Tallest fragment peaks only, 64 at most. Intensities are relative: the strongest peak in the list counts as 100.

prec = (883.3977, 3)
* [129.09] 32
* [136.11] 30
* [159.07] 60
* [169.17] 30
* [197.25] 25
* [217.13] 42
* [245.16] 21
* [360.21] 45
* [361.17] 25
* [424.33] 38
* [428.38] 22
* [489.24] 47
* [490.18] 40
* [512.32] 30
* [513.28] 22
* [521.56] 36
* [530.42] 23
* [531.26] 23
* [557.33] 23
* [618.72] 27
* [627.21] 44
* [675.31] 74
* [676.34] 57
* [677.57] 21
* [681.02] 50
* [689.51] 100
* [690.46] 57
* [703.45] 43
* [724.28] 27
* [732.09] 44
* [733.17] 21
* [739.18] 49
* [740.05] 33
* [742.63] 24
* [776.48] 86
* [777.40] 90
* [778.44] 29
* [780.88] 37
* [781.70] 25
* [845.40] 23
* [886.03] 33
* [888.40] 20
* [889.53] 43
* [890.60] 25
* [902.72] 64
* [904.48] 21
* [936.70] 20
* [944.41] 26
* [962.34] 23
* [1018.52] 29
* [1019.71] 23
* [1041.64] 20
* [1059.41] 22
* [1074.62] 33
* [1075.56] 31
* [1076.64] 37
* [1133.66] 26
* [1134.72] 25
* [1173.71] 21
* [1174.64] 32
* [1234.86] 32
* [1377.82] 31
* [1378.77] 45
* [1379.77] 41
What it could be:
- SES[Phospho]NEDLFGLVPFDEITGSQQQK (prob. 90%)
- S[Phospho]ESNEDLFGLVPFDEITGSQQQK (prob. 10%)
Too few site-determining ions to place the modification firmly.
Chemical formula: C111H171N28O45P | Precursor mass error: +0.8 ppm | Bonds covered: 12 of 22 | Organism: Homo sapiens | Neutral mass: 2647.171 Da | Residues the ladder does not order: S1-E2, S3-E5, D6-L7, F8-G9, P12-F13, G18-S19, Q20-K23
Marked peaks for the first candidate: 129.09: y_1-H2O, 217.13: b_2, 428.38: b_7++, 530.42: b_9++, 531.26: y_4, 627.21: b_5, 675.31: y_6, 689.51: y_12++, 724.28: b_6-H2O, 739.18: y_13++, 776.48: y_7, 888.40: b_16-H3PO4++ or y_16-H2O++, 889.53: y_8, 890.60: y_8 isotope, 904.48: b_8-H3PO4, 1018.52: y_9, 1019.71: y_9 isotope, 1059.41: b_9, 1133.66: y_10, 1377.82: y_12

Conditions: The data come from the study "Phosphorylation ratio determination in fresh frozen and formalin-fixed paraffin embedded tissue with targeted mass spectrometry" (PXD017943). Species of origin: Homo sapiens. Conditions of this sample: material: fresh frozen brain tissue; clinical group: glioblastoma multiforme. Spectra from Orbitrap Fusion Lumos. Fragment masses are of low resolution, good to about 0.5 m/z.